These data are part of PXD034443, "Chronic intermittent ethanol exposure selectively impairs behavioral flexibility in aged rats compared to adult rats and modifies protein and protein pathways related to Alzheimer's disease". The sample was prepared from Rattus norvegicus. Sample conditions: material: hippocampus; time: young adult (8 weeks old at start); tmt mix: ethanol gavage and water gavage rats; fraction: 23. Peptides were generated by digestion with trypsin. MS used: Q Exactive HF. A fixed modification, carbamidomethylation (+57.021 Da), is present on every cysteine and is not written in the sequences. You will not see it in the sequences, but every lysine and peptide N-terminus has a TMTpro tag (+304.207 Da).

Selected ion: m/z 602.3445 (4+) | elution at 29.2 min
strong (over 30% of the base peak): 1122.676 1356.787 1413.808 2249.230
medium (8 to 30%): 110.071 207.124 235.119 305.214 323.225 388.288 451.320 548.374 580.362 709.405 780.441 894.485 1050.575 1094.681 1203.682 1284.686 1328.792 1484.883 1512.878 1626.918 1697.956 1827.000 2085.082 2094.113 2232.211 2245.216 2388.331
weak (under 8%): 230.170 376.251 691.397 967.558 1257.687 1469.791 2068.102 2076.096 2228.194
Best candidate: AGQEKPHGVNAEEK (prob. 99%)
Mass error: +0.2 ppm
Source protein: Spen family transcriptional repressor (Spen, F1M816)
Organism: Rattus norvegicus
Neutral mass: 2405.349 Da
Residues whose order the peaks leave open: G2-K5, P6-H7
Fragment ions:
- H immonium, 110.071
- int PH-CO, 207.124
- int PH, 235.119
- intact tag, 305.214
- b1, 376.251
- y1, 451.320
- y2, 580.362
- y3-H2O, 691.397
- y3, 709.405
- y4, 780.441
- y5, 894.485
- y7, 1050.575
- a5, 1094.681
- b5, 1122.676
- precursor^2+, 1203.682
- y9, 1284.686
- a7, 1328.792
- b7, 1356.787
- b8, 1413.808
- a9, 1484.883
- b9, 1512.878
- b10, 1626.918
- b11, 1697.956
- b12, 1827.000